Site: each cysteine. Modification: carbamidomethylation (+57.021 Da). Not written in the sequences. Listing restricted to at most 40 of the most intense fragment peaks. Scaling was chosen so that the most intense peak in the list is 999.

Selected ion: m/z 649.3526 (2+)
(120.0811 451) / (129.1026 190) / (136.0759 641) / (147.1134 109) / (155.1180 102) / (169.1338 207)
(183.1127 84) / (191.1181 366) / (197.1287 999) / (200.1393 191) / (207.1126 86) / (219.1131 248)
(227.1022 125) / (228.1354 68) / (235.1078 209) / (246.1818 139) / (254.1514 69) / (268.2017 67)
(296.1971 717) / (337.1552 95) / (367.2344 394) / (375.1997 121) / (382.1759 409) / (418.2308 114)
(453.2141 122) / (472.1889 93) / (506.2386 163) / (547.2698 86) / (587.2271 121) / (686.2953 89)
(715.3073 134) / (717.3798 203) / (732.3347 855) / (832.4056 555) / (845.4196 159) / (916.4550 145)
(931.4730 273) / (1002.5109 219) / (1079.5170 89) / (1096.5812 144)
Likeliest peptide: [+26.0157]-LGVAVDGIEGDVK
Match probability: 0.90
Modified residues: an acetaldehyde adduct on the N-terminus
Theoretical neutral mass: 1296.6925 Da
Error: -1.5 ppm
Backbone bonds with an ion: 9 of 12
Source protein: Oxidoreductase (CD630_16230, Q186H7)
Residues the ladder does not order: L1-G2, G7-I8, G10-D11
Marked peaks:
(120.0811 451) unknown / (129.1026 190) y_1-H2O / (136.0759 641) unknown / (147.1134 109) y_1 / (155.1180 102) unknown / (169.1338 207) a_2
(183.1127 84) unknown / (191.1181 366) unknown / (197.1287 999) b_2 / (200.1393 191) unknown / (207.1126 86) unknown / (219.1131 248) unknown
(227.1022 125) unknown / (228.1354 68) internal GVA / (235.1078 209) unknown / (246.1818 139) y_2 / (254.1514 69) unknown / (268.2017 67) a_3
(296.1971 717) b_3 / (337.1552 95) unknown / (367.2344 394) b_4 / (375.1997 121) unknown / (382.1759 409) unknown / (418.2308 114) y_4
(453.2141 122) unknown / (472.1889 93) unknown / (506.2386 163) unknown / (547.2698 86) y_5 / (587.2271 121) unknown / (686.2953 89) unknown
(715.3073 134) unknown / (717.3798 203) y_7 / (732.3347 855) unknown / (832.4056 555) y_8 / (845.4196 159) unknown / (916.4550 145) unknown
(931.4730 273) y_9 / (1002.5109 219) y_10 / (1079.5170 89) unknown / (1096.5812 144) unknown

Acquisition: The sample was prepared from Clostridioides difficile 630. Experimental condition: strain: 630; material: spores; extract: total spore proteins, urea 8 M. Digestion of the proteins employed trypsin. The instrument was Q Exactive HF, and the fragmentation method was HCD.